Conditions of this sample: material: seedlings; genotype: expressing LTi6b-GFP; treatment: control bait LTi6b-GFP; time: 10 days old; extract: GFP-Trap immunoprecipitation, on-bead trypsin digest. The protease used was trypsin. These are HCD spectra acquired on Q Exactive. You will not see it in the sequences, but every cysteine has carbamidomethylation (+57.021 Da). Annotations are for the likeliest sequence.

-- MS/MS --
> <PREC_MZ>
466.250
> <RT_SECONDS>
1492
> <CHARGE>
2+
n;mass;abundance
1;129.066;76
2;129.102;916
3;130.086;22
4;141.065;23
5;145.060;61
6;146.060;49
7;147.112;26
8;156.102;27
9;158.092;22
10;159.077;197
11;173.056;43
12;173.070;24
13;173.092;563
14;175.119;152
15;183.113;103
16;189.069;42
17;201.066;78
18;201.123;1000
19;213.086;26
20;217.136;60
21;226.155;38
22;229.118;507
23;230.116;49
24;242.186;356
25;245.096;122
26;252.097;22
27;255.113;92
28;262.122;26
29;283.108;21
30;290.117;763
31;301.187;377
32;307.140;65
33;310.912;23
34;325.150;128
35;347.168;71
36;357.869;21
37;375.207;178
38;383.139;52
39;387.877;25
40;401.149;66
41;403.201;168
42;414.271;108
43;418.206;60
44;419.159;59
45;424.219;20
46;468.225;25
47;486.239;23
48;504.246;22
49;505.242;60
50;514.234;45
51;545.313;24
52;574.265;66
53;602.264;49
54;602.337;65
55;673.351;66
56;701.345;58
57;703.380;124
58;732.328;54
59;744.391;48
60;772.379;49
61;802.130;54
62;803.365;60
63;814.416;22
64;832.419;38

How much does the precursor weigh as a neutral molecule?
A neutral mass of 930.485 Da follows from (m/z − 1.00728) × 2.

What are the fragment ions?
173.092	y2+
301.187	y3+
414.271	y4+
545.313	y5+
602.337	y6+
703.380	y7+
832.419	y8+
229.118	b2+
814.416	y8-H2O+
201.123	a2+
290.117	int(TGM)
403.201	int(TGMI)
419.159	int(ETGM)

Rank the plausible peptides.
VETGMIKPG
Estimated probability: 0.99
Also possible: n/a

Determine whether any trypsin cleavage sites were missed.
The peptide contains none.